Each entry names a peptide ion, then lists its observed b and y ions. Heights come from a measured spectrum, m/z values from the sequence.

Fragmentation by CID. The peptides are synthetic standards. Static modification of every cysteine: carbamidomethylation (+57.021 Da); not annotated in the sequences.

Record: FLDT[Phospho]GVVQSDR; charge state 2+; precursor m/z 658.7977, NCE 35
261.16 (890) "b2"
290.15 (20) "y2"
302.66 (40) "y5^2+"
352.19 (10) "y6^2+"
376.19 (70) "b3"
377.18 (210) "y3"
380.70 (170) "y7^2+"
471.21 (110) "y8^2+"
505.24 (510) "y4"
528.72 (70) "y9^2+"
557.20 (100) "b4"
585.26 (80) "y10^2+"
604.30 (1000) "y5"
614.22 (190) "b5"
703.37 (110) "y6"
713.29 (240) "b6"
760.39 (190) "y7"
812.36 (80) "b7"
940.42 (60) "b8"
941.41 (60) "y8"
1027.45 (30) "b9"
1056.44 (120) "y9"
1142.48 (30) "b10"
1169.52 (30) "y10"

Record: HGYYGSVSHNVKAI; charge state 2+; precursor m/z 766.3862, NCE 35
331.23 (190) "y3"
358.15 (70) "b3"
430.30 (50) "y4"
494.72 (20) "b9^2+"
506.28 (50) "y10^2+"
521.21 (100) "b4"
544.35 (30) "y5"
551.74 (300) "b10^2+"
578.24 (30) "b5"
587.81 (140) "y11^2+"
601.27 (550) "b11^2+"
665.27 (970) "b6"
669.35 (140) "y12^2+"
681.40 (140) "y6"
697.86 (270) "y13^2+"
700.84 (1000) "b13^2+"
851.37 (70) "b8"
867.50 (20) "y8"
954.54 (40) "y9"
988.43 (60) "b9"
1011.56 (70) "y10"
1102.47 (70) "b10"
1174.62 (160) "y11"
1201.54 (290) "b11"
1337.68 (100) "y12"
1394.71 (40) "y13"

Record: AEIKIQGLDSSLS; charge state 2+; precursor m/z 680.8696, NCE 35
201.09 (42) "b2"
219.13 (42) "y2"
306.17 (28) "y3"
314.17 (70) "b3"
370.72 (42) "b7^2+"
393.20 (70) "y4"
427.26 (28) "b8^2+"
442.27 (113) "b4"
484.77 (70) "b9^2+"
508.22 (338) "y5"
528.29 (99) "b10^2+"
555.35 (521) "b5"
571.81 (282) "b11^2+"
580.83 (296) "y11^2+"
621.31 (99) "y6"
628.35 (1000) "b12^2+"
645.35 (28) "y12^2+"
683.41 (70) "b6"
740.43 (99) "b7"
806.39 (211) "y8"
853.51 (986) "b8"
919.47 (169) "y9"
968.54 (310) "b9"
1047.57 (169) "y10"
1055.57 (127) "b10"
1142.61 (366) "b11"
1160.65 (85) "y11"

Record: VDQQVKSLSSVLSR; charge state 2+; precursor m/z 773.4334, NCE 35
262.15 (25) "y2"
343.16 (62) "b3"
375.24 (75) "y3"
471.22 (225) "b4"
474.30 (62) "y4"
488.79 (25) "y9^2+"
538.33 (12) "y10^2+"
561.34 (125) "y5"
570.29 (213) "b5"
602.36 (62) "y11^2+"
648.37 (387) "y6"
666.39 (925) "y12^2+"
698.38 (25) "b6"
723.90 (200) "y13^2+"
761.45 (250) "y7"
785.42 (50) "b7"
848.48 (1000) "y8"
898.50 (75) "b8"
976.58 (938) "y9"
985.53 (38) "b9"
1072.56 (12) "b10"
1075.65 (387) "y10"
1171.63 (38) "b11"
1203.71 (75) "y11"
1284.72 (38) "b12"
1371.75 (12) "b13"

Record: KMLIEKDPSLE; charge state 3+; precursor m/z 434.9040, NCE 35
130.57 (34) "b2^2+"
148.06 (207) "y1"
243.66 (11) "b4^2+"
261.14 (69) "y2"
308.18 (23) "b5^2+"
344.68 (46) "y6^2+"
348.18 (23) "y3"
373.23 (46) "b3"
409.20 (23) "y7^2+"
486.31 (103) "b4"
521.78 (230) "b9^2+"
522.28 (138) "y9^2+"
560.26 (11) "y5"
578.33 (1000) "b10^2+"
615.35 (57) "b5"
688.35 (23) "y6"

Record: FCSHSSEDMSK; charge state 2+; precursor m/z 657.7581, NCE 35
234.14 (177) "y2"
308.11 (216) "b2"
353.63 (59) "b6^2+"
365.19 (255) "y3"
392.16 (39) "y7^2+"
395.14 (59) "b3"
418.16 (39) "b7^2+"
460.69 (177) "y8^2+"
480.21 (177) "y4"
504.21 (431) "y9^2+"
532.20 (137) "b4"
541.19 (98) "b9^2+"
584.22 (627) "y10^2+"
609.25 (333) "y5"
619.23 (196) "b5"
696.29 (255) "y6"
706.26 (39) "b6"
783.32 (549) "y7"
835.30 (177) "b7"
920.38 (510) "y8"
950.33 (686) "b8"
1007.41 (1000) "y9"
1081.37 (333) "b9"
1167.44 (255) "y10"
1168.40 (294) "b10"

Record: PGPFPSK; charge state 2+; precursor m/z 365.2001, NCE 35
147.11 (90) "y1"
155.08 (390) "b2"
234.14 (50) "y2"
252.13 (30) "b3"
288.16 (480) "y5^2+"
316.67 (40) "y6^2+"
331.20 (450) "y3"
399.20 (240) "b4"
478.27 (50) "y4"
496.26 (50) "b5"
575.32 (1000) "y5"
583.29 (100) "b6"
632.34 (620) "y6"

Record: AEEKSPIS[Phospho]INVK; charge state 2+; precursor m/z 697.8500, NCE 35
201.09 (70) "b2"
246.18 (50) "y2"
321.66 (10) "b6^2+"
330.13 (260) "b3"
360.22 (210) "y3"
377.20 (20) "y6^2+"
425.73 (30) "y7^2+"
458.22 (370) "b4"
461.70 (30) "b8^2+"
469.24 (80) "y8^2+"
473.31 (330) "y4"
518.24 (40) "b9^2+"
533.29 (240) "y9^2+"
545.26 (690) "b5"
597.81 (500) "y10^2+"
624.80 (100) "b11^2+"
640.31 (910) "y5"
642.31 (130) "b6"
662.33 (170) "y11^2+"
753.39 (280) "y6"
755.39 (310) "b7"
850.44 (610) "y7"
922.39 (20) "b8"
937.48 (1000) "y8"
1035.48 (100) "b9"
1065.57 (140) "y9"
1149.52 (80) "b10"
1194.61 (30) "y10"
1248.59 (170) "b11"